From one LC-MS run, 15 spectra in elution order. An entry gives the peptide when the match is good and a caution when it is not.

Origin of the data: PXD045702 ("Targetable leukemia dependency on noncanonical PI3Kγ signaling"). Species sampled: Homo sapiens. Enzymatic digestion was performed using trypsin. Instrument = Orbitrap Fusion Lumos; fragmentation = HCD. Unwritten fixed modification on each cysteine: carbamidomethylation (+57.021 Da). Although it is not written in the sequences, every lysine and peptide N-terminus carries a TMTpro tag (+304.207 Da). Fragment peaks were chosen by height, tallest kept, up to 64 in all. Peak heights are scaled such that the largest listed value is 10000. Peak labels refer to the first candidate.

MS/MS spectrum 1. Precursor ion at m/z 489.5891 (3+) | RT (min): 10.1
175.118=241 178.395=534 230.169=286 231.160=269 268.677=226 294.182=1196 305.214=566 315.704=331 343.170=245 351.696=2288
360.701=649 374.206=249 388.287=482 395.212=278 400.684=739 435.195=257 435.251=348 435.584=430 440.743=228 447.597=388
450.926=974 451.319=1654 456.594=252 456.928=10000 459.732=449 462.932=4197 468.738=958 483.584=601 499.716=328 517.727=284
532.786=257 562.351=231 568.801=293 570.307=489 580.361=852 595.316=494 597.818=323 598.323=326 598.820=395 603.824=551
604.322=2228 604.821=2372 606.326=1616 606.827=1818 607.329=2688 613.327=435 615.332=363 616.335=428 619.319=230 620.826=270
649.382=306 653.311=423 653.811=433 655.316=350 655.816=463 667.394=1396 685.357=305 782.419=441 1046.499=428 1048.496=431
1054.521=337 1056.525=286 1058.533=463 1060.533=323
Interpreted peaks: y1 +K 451.319; y2 +E 580.361; y3 +S 667.394; y4 +D 782.419; b1²⁺ +R 231.160; b3²⁺ +GS(ph) 343.170; b4²⁺ +D 400.684; y2-H2O 562.351; y3-H2O 649.382; b3-H3PO4²⁺ 294.182; b4-H3PO4²⁺ 351.696; b5-H3PO4²⁺ 395.212; b5-H2O²⁺ 435.195; b6-H3PO4²⁺ 459.732; b6-H2O²⁺ 499.716; prec-H3PO4³⁺ 456.928; prec-H2O³⁺ 483.584; tag ion 305.214
Peptide call: RGS(ph)DSEK [99%]

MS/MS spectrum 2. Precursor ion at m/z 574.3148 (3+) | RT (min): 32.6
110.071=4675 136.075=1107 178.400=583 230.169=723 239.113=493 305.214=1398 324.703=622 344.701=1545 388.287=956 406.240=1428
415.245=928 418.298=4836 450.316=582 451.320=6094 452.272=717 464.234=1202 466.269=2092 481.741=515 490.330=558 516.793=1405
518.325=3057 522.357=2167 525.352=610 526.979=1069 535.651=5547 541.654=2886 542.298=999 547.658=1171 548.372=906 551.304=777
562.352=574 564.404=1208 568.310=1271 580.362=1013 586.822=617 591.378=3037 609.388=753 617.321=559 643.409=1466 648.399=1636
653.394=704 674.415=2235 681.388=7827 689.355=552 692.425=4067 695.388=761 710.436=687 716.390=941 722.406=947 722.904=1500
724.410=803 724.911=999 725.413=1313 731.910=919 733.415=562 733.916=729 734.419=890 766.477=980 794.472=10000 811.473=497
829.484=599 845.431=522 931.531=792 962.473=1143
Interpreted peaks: y1 +K 451.320; y2 +A 522.357; y3 +S(ph) 689.355; y5²⁺ +HT 464.234; b3 +GGV 518.325; b4 +Y 681.388; b5 +L 794.472; b6 +H 931.531; b6²⁺ 466.269; b7²⁺ +T 516.793; y3-H3PO4 591.378; y4-H3PO4 692.425; y5-H3PO4 829.484; y5-H3PO4²⁺ 415.245; b8-H3PO4²⁺ 551.304; b9-H3PO4²⁺ 586.822; a3 490.330; a4 653.394; a5 766.477; prec-H3PO4³⁺ 541.654; prec-H2O³⁺ 568.310; int. HT 239.113; imm. H 110.071; imm. Y 136.075; tag ion 305.214
Peptide call: GGVYLHTS(ph)AK [98%]

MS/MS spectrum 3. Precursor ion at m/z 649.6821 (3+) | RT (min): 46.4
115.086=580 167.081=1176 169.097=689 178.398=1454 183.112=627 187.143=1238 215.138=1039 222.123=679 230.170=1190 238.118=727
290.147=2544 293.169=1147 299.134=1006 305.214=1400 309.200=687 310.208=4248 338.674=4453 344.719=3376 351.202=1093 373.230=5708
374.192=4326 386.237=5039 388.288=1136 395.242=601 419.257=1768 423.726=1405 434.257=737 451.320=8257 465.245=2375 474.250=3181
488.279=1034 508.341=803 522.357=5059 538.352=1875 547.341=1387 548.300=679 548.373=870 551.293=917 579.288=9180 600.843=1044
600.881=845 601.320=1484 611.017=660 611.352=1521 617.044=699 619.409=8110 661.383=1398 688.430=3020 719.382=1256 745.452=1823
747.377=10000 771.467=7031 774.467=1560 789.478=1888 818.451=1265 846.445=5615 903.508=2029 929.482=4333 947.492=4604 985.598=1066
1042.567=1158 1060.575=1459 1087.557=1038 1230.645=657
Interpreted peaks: y1 +K 451.320; y2 +A 522.357; y3 +P 619.409; y3²⁺ 310.208; y7²⁺ 551.293; b1 +N 419.257; b2 +C 579.288; b4 +PA 747.377; b5 +V 846.445; b6 +T 947.492; b7 +L 1060.575; y4-H3PO4 688.430; y4-H3PO4²⁺ 344.719; y5-H3PO4 789.478; y5-H3PO4²⁺ 395.242; b6-H2O 929.482; b7-H2O 1042.567; b9-H3PO4 1230.645; a4 719.382; a5 818.451; int. PA 169.097; int. TL-CO 187.143; int. TL 215.138; tag ion 305.214
Peptide call: NCPAVTLTS(ph)PAK [99%]

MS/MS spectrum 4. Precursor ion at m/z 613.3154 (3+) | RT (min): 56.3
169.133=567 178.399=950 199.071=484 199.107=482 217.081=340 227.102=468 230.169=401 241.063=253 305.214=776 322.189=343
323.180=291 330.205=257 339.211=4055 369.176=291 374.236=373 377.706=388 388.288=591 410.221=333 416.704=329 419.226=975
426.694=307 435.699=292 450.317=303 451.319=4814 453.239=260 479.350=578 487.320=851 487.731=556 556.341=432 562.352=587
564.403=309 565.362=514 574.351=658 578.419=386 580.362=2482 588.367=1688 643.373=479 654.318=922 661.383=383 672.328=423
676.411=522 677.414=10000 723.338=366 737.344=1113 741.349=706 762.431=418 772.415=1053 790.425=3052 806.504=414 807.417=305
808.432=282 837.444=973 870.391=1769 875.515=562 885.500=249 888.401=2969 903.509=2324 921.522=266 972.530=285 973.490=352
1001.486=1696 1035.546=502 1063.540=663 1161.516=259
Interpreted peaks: y1 +K 451.319; y2 +E 580.362; y3 +P 677.414; y3²⁺ 339.211; y4 +C 837.444; y4²⁺ 419.226; b3 +S(ph)LS 672.328; b5 +SE 888.401; b6 +L 1001.486; b7 +C 1161.516; y2-H2O 562.352; y3-H2O²⁺ 330.205; y4-H2O²⁺ 410.221; b2-H3PO4 487.320; b3-H3PO4 574.351; b3-H2O 654.318; b4-H3PO4 661.383; b4-H2O 741.349; b5-H3PO4 790.425; b5-H2O 870.391; b6-H3PO4 903.509; b7-H3PO4 1063.540; a6 973.490; int. SE-H2O 199.071; int. PE-CO 199.107; int. SE 217.081; int. PE 227.102; tag ion 305.214
Peptide call: S(ph)LSSELCPEK [95%]

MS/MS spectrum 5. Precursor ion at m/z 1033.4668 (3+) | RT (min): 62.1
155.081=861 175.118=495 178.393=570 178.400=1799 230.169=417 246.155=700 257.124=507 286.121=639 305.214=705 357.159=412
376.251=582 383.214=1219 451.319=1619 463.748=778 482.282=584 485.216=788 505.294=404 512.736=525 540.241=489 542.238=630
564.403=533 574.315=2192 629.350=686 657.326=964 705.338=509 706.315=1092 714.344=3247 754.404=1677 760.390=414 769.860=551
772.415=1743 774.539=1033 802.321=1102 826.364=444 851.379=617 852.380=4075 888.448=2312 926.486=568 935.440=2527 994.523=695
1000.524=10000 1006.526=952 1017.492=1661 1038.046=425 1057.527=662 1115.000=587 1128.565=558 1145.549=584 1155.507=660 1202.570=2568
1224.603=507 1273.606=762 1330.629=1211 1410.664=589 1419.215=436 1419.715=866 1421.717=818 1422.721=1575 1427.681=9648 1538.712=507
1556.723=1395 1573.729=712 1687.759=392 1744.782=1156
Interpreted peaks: y1 +R 175.118; y2 +A 246.155; y3 +H 383.214; y4 +V 482.282; y5 +F 629.350; y6 +M 760.390; y8 +GA 888.448; y9 +E 1017.492; y10 +Q 1145.549; y11 +G 1202.570; y12 +A 1273.606; y13 +G 1330.629; y14 +P 1427.681; y14²⁺ 714.344; y15 +E 1556.723; y16 +M 1687.759; y17 +G 1744.782; y22²⁺ 1115.000; b1 +A 376.251; b2 +E 505.294; b8 1155.507; y14-NH3 1410.664; y14-H2O²⁺ 705.338; y15-H2O 1538.712; y15-H2O²⁺ 769.860; b3-H3PO4 574.315; b5-H3PO4 772.415; b5-H2O 852.380; b7-H3PO4 926.486; b8-H3PO4 1057.527; b9-H3PO4 1128.565; b13-H3PO4 1573.729; int. PG 155.081; int. AQG 257.124; int. PGM 286.121; int. PGMA 357.159; int. PGMAQ 485.216; int. PGAGQE 540.241; int. PGMAQG 542.238; tag ion 305.214
Peptide call: AES(ph)PTPGMAQGMEPGAGQEGAMFVHAR [98%]

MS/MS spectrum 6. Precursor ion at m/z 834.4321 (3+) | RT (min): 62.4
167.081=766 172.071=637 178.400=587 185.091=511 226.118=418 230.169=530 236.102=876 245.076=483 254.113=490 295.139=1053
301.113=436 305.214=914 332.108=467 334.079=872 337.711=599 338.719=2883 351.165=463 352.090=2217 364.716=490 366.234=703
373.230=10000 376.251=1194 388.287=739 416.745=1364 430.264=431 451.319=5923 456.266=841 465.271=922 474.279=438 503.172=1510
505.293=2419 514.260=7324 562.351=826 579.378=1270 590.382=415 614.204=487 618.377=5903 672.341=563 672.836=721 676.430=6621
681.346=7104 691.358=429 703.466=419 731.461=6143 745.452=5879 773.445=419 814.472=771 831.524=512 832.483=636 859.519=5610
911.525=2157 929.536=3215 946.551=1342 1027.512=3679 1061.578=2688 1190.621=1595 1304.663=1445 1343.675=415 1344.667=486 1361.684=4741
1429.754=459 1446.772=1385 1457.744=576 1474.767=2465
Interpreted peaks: y1 +K 451.319; y2 +Q 579.378; y3 +P 676.430; y3²⁺ 338.719; y6 +PSS(ph) 1027.512; y6²⁺ 514.260; b1 +A 376.251; b2 +E 505.293; b3 +L 618.377; b4 +L 731.461; b5 +Q 859.519; b6 +S 946.551; b7 +D 1061.578; b8 +E 1190.621; b9 +N 1304.663; b10 +G 1361.684; b11 +I 1474.767; y2-NH3 562.351; y4-H3PO4 745.452; y4-H3PO4²⁺ 373.230; y5-H3PO4 832.483; y5-H3PO4²⁺ 416.745; y6-H3PO4²⁺ 465.271; b10-H2O 1343.675; b10-NH3 1344.667; b11-NH3 1457.744; a3 590.382; a4 703.466; a5 831.524; a11 1446.772; int. PS-H2O 167.081; int. NG 172.071; int. PS 185.091; int. PQ 226.118; int. DE 245.076; int. ENG 301.113; int. SDE 332.108; int. PSS(ph)-H2O 334.079; int. PSS(ph) 352.090; tag ion 305.214
Peptide call: AELLQSDENGIPSS(ph)PQK [98%]

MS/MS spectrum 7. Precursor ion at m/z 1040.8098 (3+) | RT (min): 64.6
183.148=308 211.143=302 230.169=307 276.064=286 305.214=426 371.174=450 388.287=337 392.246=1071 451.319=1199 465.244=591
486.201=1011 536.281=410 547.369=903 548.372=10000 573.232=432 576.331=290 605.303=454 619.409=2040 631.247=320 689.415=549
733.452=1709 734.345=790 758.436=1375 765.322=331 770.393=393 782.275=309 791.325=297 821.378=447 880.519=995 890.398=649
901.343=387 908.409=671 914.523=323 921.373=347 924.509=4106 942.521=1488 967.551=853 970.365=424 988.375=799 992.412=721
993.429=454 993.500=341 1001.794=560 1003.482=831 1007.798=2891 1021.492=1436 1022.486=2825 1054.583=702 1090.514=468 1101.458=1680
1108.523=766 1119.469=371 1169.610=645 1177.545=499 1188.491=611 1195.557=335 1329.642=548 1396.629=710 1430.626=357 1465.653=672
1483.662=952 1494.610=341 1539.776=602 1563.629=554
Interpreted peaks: y1 +K 451.319; y2 +P 548.372; y3 +A 619.409; y4 +N 733.452; y5 +F 880.519; y6 +S 967.551; y7 +S 1054.583; y8 +D 1169.610; y9 +C 1329.642; y11 +PL 1539.776; y11²⁺ 770.393; b1 +C 465.244; b2 +A 536.281; b7 1119.469; b11 1494.610; b3-H3PO4 605.303; b4-H3PO4 734.345; b5-H3PO4 821.378; b5-H2O 901.343; b6-H3PO4 908.409; b6-H2O 988.375; b7-H3PO4 1021.492; b7-H2O 1101.458; b8-H3PO4 1108.523; b8-H2O 1188.491; b9-H3PO4 1195.557; b11-H3PO4 1396.629; b12-H3PO4 1483.662; b12-H2O 1563.629; int. PL-CO 183.148; int. PL 211.143; int. CD 276.064; int. PLC 371.174; int. PLCD 486.201; int. PLCDS 573.232; tag ion 305.214
Peptide call: CAS(ph)ESSISSSNSPLCDSSFNAPK [95%]

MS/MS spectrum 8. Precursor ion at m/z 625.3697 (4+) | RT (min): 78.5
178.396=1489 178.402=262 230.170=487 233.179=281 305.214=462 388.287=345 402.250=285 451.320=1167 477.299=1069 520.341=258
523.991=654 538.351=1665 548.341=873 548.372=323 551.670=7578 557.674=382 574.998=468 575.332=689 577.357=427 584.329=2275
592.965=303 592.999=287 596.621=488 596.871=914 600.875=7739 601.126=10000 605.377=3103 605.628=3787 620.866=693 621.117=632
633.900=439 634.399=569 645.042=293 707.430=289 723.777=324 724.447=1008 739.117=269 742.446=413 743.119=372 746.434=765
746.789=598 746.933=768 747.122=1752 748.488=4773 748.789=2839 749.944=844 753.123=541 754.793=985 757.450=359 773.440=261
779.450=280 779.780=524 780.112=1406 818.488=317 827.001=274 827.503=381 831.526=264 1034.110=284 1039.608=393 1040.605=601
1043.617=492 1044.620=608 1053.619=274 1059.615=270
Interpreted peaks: y1 +K 451.320; y2 +S 538.351; y4 +PI 748.488; y10²⁺ 773.440; b3²⁺ +KTD 477.299; b5²⁺ +LS 577.357; b6²⁺ +I 633.900; b7²⁺ +F 707.430; b8³⁺ +R 523.991; b9³⁺ +T(ph) 584.329; y2-H2O 520.341; y5-H3PO4 831.526; y10-H3PO4²⁺ 724.447; b9-H3PO4²⁺ 827.001; prec-H3PO4⁴⁺ 600.875; prec-H2O⁴⁺ 620.866; prec-NH3⁴⁺ 621.117; tag ion 305.214; prec-H3PO4⁴⁺+i 601.126; b6²⁺+i 634.399; b9-H3PO4²⁺+i 827.503
Peptide call: KTDLSIFRT(ph)PISK [99%]

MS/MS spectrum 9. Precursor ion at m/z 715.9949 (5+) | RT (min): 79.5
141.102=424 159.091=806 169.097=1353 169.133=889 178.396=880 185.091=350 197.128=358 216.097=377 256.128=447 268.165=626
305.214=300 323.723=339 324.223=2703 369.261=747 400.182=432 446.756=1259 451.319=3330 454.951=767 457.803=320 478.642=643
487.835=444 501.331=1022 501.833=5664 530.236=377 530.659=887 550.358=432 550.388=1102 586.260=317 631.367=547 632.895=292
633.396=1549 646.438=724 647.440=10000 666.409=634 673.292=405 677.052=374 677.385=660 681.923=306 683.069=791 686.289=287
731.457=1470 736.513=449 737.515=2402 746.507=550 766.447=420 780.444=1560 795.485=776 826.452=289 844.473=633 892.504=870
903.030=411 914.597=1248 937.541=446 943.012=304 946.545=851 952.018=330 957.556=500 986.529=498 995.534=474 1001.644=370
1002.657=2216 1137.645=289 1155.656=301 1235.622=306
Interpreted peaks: y1 +K 451.319; y2 +V 550.388; y3 +P 647.440; y3²⁺ 324.223; y4 +V 746.507; y6 +PA 914.597; y6²⁺ 457.803; b1 +K 737.515; b1²⁺ 369.261; b4 +PPA 1002.657; b4²⁺ 501.833; b5²⁺ +P 550.358; b9²⁺ 780.444; b10²⁺ +Q 844.473; b12²⁺ +SQ 952.018; b13²⁺ +S 995.534; b7-H3PO4²⁺ 633.396; b8-H3PO4²⁺ 681.923; b9-H3PO4²⁺ 731.457; b10-H3PO4²⁺ 795.485; b12-H3PO4²⁺ 903.030; b12-H2O²⁺ 943.012; b13-H3PO4²⁺ 946.545; b13-H2O²⁺ 986.529; int. PA-CO 141.102; int. PA 169.097; int. PV-CO 169.133; int. SP 185.091; int. PV 197.128; int. QS 216.097; int. SPA 256.128; int. PAV 268.165; int. SQSP 400.182; int. PSTNW 586.260; int. PSTNWS 673.292; int. PPS(ph)PVQ 686.289; imm. W 159.091; tag ion 305.214
Peptide call: KPPAPPS(ph)PVQSQSPSTNWSPAVPVK [99%]

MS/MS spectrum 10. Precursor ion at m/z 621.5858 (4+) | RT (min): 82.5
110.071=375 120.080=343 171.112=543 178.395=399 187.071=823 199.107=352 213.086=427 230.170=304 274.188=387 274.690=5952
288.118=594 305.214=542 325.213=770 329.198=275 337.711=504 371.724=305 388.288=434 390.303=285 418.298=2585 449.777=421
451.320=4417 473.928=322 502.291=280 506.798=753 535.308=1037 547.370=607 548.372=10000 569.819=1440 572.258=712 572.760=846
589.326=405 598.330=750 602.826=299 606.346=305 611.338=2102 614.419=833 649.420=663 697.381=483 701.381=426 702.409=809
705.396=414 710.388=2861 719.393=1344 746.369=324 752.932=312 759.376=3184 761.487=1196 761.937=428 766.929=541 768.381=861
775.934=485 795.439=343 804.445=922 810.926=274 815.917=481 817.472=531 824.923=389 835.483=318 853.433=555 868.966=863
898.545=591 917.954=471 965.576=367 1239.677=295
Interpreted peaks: y1 +K 451.320; y2 +P 548.372; y2²⁺ 274.690; y3 +T 649.420; y3²⁺ 325.213; y5 +GE 835.483; b1 +I 418.298; b3 +PV 614.419; b4 +F 761.487; b5 +H 898.545; b5²⁺ 449.777; b6²⁺ +N 506.798; b7²⁺ +G 535.308; b11²⁺ 768.381; b12²⁺ +L 824.923; b13²⁺ +G 853.433; b14²⁺ +E 917.954; y5-H2O 817.472; b8-H3PO4²⁺ 569.819; b9-H3PO4 1239.677; b11-H3PO4²⁺ 719.393; b11-H2O²⁺ 759.376; b12-H3PO4²⁺ 775.934; b12-H2O²⁺ 815.917; b13-H3PO4²⁺ 804.445; b14-H3PO4²⁺ 868.966; a1 390.303; int. LG 171.112; int. GE 187.071; int. TP 199.107; int. GET 288.118; imm. H 110.071; imm. F 120.080; tag ion 305.214
Peptide call: IPVFHNGS(ph)TPTLGETPK [85%] / IPVFHNGST(ph)PTLGETPK [10%]

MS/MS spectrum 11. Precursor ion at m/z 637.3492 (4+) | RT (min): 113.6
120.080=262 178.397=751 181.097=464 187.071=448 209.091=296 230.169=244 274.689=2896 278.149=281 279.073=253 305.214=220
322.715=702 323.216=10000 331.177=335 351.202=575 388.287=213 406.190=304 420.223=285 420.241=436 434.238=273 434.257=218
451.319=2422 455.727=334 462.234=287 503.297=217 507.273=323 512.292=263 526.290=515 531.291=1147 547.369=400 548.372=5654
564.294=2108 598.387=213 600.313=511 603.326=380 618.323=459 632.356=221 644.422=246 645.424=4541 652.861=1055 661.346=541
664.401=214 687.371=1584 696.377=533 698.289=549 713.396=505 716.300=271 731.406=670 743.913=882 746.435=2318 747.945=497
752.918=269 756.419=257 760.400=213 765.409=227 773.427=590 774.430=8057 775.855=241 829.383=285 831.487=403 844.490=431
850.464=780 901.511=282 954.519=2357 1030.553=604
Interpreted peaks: y1 +K 451.319; y2 +P 548.372; y2²⁺ 274.689; y3 +P 645.424; y3²⁺ 323.216; y5 +GE 831.487; y12²⁺ 747.945; b1 +D 420.241; b2 +S 507.273; b3 +G 564.294; b4 +P 661.346; b5 +L 774.430; b5-H2O 756.419; b7-H3PO4 954.519; a5 746.435; int. GE 187.071; int. PT(ph) 279.073; int. PPGV 351.202; tag ion 305.214
Peptide call: DSGPLPT(ph)PPGVSLLGEPPK [99%]

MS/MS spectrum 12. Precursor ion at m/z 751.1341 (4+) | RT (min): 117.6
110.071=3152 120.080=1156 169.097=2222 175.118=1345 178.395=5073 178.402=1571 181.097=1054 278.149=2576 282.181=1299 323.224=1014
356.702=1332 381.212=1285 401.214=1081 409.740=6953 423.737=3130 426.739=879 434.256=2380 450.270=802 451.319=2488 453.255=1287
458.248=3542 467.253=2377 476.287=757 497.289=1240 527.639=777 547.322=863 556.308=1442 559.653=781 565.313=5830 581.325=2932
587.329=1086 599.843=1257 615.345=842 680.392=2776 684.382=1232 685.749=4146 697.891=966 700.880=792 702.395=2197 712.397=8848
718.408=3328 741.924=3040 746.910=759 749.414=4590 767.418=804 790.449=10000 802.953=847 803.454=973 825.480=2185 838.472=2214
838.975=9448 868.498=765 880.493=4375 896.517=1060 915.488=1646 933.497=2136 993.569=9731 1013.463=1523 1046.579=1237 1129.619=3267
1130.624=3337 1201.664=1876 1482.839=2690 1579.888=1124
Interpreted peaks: y1 +R 175.118; y3 +PE 401.214; y5 +TI 615.345; y6 +P 712.397; y6²⁺ 356.702; y7 +L 825.480; y8 +A 896.517; y9 +P 993.569; y9²⁺ 497.289; y10 +H 1130.624; y11 +A 1201.664; y14 +PAI 1482.839; y14²⁺ 741.924; y15 +P 1579.888; y15²⁺ 790.449; y16²⁺ +P 838.975; y16³⁺ 559.653; b1 +E 434.256; b2 +F 581.325; b3 +V 680.392; y17-H3PO4²⁺ 880.493; b4-H3PO4 749.414; b6-H3PO4 933.497; b6-H2O 1013.463; b7-H3PO4 1046.579; int. PA 169.097; int. PAI 282.181; int. PPAIA 450.270; int. PPPAI 476.287; int. PPPAIA 547.322; int. PPAIAH 587.329; imm. H 110.071; imm. F 120.080
Peptide call: EFVS(ph)PSLT(ph)PPPAIAHPALPTIPER [95%]

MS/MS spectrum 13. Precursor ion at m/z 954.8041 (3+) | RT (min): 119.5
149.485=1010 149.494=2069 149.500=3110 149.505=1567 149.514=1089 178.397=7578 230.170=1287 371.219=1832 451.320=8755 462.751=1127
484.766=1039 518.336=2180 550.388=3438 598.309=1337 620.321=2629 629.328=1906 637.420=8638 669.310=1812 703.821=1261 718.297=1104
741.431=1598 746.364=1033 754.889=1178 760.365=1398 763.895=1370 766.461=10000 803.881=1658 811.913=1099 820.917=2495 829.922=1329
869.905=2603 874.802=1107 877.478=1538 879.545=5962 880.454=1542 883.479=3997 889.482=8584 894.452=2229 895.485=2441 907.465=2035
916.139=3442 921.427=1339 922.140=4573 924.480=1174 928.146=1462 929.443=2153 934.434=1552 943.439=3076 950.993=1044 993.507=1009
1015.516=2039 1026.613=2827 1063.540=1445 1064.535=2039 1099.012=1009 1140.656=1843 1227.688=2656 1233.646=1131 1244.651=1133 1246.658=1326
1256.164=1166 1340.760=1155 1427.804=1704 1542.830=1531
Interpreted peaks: y1 +K 451.320; y2 +V 550.388; y3 +S 637.420; y4 +E 766.461; y5 +I 879.545; y6 +F 1026.613; y7 +N 1140.656; y8 +S 1227.688; y9 +L 1340.760; y10 +S 1427.804; y11 +D 1542.830; b2 +GR 518.336; b11²⁺ 718.297; b5-H3PO4 741.431; b5-H3PO4²⁺ 371.219; b11-H3PO4²⁺ 669.310; b15-H3PO4²⁺ 869.905; b16-H3PO4²⁺ 943.439; prec-H3PO4³⁺ 922.140
Peptide call: GRPGS(ph)GTS(ph)GVDSLSNFIESVK [70%] / GRPGS(ph)GT(ph)SGVDSLSNFIESVK [25%]

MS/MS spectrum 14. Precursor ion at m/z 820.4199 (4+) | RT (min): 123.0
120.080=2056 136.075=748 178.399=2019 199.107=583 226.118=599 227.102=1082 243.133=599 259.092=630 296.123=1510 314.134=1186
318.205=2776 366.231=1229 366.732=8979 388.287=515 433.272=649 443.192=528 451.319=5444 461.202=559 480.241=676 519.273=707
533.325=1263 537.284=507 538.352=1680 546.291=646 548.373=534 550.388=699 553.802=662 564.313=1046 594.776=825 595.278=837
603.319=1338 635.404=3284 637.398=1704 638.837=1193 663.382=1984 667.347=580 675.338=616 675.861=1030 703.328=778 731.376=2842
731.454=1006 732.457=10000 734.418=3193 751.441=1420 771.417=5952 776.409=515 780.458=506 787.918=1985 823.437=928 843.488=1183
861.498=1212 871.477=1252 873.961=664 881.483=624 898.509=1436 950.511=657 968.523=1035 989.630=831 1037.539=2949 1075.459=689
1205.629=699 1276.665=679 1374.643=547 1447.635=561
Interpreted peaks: y1 +K 451.319; y2 +S 538.352; y3 +P 635.404; y3²⁺ 318.205; y4 +P 732.457; y4²⁺ 366.732; y5 +E 861.498; b2 +GA 433.272; b3 +M 564.313; b4 +V 663.382; b5 +A 734.418; b7 +SF 968.523; b11 1374.643; y5-H2O 843.488; b7-H2O 950.511; b8-H3PO4 1037.539; b10-H3PO4 1205.629; b11-H3PO4 1276.665; int. TP 199.107; int. PE 227.102; int. IE 243.133; int. PES-H2O 296.123; int. PES 314.134; int. PESF 461.202; int. PESFIE 703.328; imm. F 120.080
Peptide call: GAMVASFS(ph)PAAGQLATPESFIEPPSK [85%] / GAMVAS(ph)FSPAAGQLATPESFIEPPSK [15%]

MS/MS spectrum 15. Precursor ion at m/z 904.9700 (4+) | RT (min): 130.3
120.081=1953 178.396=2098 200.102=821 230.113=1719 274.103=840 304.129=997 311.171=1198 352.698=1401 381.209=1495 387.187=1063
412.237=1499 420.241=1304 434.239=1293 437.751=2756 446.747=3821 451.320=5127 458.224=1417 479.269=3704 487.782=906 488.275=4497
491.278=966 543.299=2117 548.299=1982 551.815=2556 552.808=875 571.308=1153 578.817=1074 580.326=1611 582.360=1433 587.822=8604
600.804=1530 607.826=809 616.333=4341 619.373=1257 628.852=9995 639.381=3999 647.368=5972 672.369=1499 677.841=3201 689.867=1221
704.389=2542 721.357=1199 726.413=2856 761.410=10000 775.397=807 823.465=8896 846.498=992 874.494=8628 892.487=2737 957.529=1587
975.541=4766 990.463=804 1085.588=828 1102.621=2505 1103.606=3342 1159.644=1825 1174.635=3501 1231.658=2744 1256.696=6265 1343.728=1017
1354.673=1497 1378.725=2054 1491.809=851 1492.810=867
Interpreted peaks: y1 +K 451.320; y2 +M 582.360; y3 +G 639.381; y4 +S 726.413; y5 +P 823.465; y5²⁺ 412.237; y6 +S(ph) 990.463; y8²⁺ +PL 600.804; y10 +PG 1354.673; y10²⁺ 677.841; y11²⁺ +S 721.357; b1 +D 420.241; b2 +A 491.278; b3 +G 548.299; b4 +V 647.368; b5 +G 704.389; b6 +G 761.410; b7 +L 874.494; b8 +T 975.541; b9 +Q 1103.606; b10 +A 1174.635; b11 +G 1231.658; b12 +F 1378.725; b13 +L 1491.809; y6-H3PO4 892.487; y6-H3PO4²⁺ 446.747; y8-H3PO4 1102.621; y8-H3PO4²⁺ 551.815; y9-H3PO4 1159.644; y9-H3PO4²⁺ 580.326; y10-H3PO4 1256.696; y10-H3PO4²⁺ 628.852; y11-H3PO4 1343.728; y11-H3PO4²⁺ 672.369; b8-H2O 957.529; b9-H2O 1085.588; a4 619.373; a7 846.498; int. QA 200.102; int. TQ 230.113; int. SGE 274.103; int. LSGE 387.187; imm. F 120.081; b13+i 1492.810
Peptide call: DAGVGGLTQAGFLSGELALNSPGPLS(ph)PSGMK [99%]